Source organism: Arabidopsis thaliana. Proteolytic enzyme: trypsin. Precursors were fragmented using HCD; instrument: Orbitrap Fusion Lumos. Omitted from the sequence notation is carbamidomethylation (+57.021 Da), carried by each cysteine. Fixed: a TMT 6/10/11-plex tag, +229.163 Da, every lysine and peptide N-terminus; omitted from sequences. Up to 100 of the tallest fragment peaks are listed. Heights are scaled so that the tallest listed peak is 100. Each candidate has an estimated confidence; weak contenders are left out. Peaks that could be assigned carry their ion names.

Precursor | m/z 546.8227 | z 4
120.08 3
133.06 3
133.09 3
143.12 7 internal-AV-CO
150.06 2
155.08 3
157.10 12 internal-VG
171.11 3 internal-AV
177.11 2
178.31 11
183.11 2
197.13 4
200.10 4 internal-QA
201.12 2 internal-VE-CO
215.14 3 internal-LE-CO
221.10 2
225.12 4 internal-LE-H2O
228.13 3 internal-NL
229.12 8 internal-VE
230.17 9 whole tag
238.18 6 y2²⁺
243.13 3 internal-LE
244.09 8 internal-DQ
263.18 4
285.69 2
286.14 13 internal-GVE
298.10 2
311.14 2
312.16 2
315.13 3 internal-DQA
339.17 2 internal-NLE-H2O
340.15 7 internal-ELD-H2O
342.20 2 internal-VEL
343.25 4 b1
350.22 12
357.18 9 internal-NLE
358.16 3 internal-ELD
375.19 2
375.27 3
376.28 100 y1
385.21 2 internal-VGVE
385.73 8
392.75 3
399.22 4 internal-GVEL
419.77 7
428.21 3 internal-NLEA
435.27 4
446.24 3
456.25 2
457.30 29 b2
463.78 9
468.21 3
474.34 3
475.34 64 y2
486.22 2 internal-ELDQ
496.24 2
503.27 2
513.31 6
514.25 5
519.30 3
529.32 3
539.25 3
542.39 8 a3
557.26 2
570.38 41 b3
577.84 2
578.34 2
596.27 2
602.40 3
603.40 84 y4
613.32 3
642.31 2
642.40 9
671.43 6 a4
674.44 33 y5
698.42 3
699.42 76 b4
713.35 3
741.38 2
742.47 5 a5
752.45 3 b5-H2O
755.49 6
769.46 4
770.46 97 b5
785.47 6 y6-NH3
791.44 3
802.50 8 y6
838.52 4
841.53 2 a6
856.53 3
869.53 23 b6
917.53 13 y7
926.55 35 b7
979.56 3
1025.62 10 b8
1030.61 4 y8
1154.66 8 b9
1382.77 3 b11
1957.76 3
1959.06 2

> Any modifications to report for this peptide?
No.

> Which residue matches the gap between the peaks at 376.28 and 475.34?
The match is valine (V): gap 99.06, residue mass 99.07.

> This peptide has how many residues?
A total of 17 residues.

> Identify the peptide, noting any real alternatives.
LNLEAVGVELDQAGAVK (confidence 0.99)

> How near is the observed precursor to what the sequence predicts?
Compared with the calculated m/z (546.8215), the error amounts to +2.3 ppm.

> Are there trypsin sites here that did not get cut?
Zero missed sites.

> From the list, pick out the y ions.
y1, y2, y4, y5, y6, y7 and y8.